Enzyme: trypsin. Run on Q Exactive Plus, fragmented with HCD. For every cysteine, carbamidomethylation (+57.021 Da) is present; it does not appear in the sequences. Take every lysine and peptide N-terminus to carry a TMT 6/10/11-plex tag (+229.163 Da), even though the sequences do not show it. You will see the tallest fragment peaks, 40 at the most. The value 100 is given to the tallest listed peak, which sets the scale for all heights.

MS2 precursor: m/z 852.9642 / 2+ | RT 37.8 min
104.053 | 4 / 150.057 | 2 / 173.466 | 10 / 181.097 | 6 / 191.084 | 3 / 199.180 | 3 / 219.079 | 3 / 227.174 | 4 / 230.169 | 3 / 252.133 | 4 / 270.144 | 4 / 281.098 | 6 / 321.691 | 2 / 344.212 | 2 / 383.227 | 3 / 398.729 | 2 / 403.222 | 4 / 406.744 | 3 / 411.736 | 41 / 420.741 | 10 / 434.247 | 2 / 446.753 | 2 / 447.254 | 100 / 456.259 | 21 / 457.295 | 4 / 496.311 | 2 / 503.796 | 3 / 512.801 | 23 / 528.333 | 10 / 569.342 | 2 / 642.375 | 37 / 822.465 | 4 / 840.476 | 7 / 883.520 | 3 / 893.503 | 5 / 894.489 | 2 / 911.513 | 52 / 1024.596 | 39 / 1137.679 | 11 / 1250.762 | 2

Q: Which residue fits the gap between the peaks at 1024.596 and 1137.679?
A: Observed difference: 113.083. Matching residue: leucine or isoleucine (L/I). Residue mass: 113.084.

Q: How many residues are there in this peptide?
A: Residues: 14.

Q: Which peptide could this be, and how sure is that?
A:
* NLANPTALLLSSMM [firm, 99%]

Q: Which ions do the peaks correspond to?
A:
911.513 → b7
1024.596 → b8
642.375 → b4
1137.679 → b9
528.333 → b3
840.476 → b6
281.098 → y2
893.503 → b7-H2O
104.053 → immonium M
227.174 → LL internal
822.465 → b6-H2O
457.295 → b2
252.133 → PTA-H2O internal
270.144 → PTA internal
199.180 → LL-CO internal
383.227 → PTAL internal
883.520 → a7
191.084 → SM-CO internal
219.079 → SM internal
230.169 → tag ion
1250.762 → b10
496.311 → PTALL internal
894.489 → b7-NH3
344.212 → b1
150.057 → y1

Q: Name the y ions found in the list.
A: y1 and y2.